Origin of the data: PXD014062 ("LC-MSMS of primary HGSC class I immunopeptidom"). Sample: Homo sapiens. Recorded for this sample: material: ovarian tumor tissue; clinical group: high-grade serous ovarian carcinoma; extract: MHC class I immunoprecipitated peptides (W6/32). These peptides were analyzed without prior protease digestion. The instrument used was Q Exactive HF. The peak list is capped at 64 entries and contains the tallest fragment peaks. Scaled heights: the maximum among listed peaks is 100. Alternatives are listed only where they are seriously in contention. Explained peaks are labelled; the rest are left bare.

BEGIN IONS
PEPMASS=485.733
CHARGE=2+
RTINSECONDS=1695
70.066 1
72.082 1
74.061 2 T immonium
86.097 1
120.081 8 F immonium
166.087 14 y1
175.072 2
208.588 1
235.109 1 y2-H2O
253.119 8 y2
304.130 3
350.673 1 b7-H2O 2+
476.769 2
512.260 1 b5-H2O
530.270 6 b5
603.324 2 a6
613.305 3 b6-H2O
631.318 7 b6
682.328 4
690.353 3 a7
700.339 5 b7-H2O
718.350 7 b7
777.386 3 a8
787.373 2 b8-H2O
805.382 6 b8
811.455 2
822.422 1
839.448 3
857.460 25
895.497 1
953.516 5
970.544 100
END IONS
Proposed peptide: RQSSATSSF (very strong)
Elemental formula: C39H63N13O16; Theoretical neutral mass: 969.4516 Da; Intensity explained: 34%; Backbone bonds with an ion: 4 of 8; Source protein: Keratin, type I cytoskeletal 19 (KRT19, P08727); Position in protein: 7-15; Measured neutral mass: 969.451 Da